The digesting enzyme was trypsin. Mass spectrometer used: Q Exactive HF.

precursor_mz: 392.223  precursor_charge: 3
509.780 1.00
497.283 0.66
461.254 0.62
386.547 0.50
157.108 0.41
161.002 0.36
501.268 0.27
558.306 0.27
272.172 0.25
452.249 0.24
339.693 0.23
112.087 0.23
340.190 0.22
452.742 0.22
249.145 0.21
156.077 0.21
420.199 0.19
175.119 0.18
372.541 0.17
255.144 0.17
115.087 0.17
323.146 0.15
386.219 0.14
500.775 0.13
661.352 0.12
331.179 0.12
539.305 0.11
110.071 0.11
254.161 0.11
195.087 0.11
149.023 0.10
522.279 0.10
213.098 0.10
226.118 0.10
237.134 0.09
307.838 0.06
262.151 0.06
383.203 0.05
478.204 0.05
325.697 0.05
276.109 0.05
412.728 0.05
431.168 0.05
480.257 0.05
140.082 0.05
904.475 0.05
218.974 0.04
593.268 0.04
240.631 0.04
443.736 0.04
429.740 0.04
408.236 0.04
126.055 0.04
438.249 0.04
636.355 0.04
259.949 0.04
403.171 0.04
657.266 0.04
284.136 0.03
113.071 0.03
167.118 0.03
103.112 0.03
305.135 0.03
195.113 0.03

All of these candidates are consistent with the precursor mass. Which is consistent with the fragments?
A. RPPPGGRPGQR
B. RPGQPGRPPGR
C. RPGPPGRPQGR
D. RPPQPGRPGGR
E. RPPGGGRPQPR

Choice E (RPPGGGRPQPR). The counts of b and y ions that match are 7 for A, 5 for B, 6 for C, 7 for D and 13 for E.

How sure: high
Peaks accounted for: y1 at 175.119, y2 at 272.172, y4 at 497.283, y4^2 at 249.145, y8^2 at 412.728, y9^2 at 461.254, y9^3 at 307.838, y10^2 at 509.780, y10^3 at 340.190, b2 at 254.161, b4 at 408.236, b6 at 522.279, b7^2 at 339.693, b9^2 at 452.249, b10^2 at 500.775, y1-H2O at 157.108, y2-NH3 at 255.144, y3-NH3 at 383.203, y4-NH3 at 480.257, y4-NH3^2 at 240.631, y5-NH3 at 636.355, y9-NH3 at 904.475, y9-NH3^2 at 452.742, y10-NH3^2 at 501.268, b2-NH3 at 237.134, b7-NH3 at 661.352, b7-NH3^2 at 331.179, b9-NH3^2 at 443.736, p-H2O^3 at 386.219, p-NH3^3 at 386.547, internal-PP-CO at 167.118, internal-PP at 195.113, internal-PQ at 226.118, imm(R-NH3) at 112.087